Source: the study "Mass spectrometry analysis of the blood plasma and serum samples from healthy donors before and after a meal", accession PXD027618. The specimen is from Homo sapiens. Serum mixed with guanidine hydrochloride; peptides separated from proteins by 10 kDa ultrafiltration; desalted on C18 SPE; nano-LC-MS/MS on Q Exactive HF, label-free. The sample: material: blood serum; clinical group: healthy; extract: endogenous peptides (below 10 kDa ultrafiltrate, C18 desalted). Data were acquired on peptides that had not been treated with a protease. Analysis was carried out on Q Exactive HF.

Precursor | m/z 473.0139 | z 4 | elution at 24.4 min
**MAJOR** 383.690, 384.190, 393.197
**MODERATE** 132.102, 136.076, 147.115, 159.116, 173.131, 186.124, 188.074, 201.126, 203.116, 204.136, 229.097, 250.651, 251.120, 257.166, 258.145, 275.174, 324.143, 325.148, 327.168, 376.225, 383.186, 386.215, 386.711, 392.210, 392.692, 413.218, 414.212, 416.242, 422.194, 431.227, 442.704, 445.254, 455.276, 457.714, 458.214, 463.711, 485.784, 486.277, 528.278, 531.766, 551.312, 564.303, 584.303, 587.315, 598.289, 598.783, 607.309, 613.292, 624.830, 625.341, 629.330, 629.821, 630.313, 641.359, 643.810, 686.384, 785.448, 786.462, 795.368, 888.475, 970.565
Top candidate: NTKSPLFMGKVVNPTQK (very strong, 99%)
Chemical formula: C84H141N23O24S
Precursor mass error: +1.3 ppm
Intensity explained: 22%
Bond coverage: 11 of 16
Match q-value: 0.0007
From protein: Alpha-1-antitrypsin (SERPINA1, P01009)
Position in protein: 402-418
Taxon: Homo sapiens
Order not fixed by the main ion series: N1-S4, G9-K10, N13-P14
Fragment ions:
y1	147.12
y2-NH3	258.15
y2	275.17
b3-NH3	327.17
y3	376.23
b4-H2O	413.22
b4	431.23
y9++	485.78
b5	528.28
y10++	551.31
y5	587.32
y11++	624.83
b6	641.36
y6	686.38
y7	785.45
y9	970.57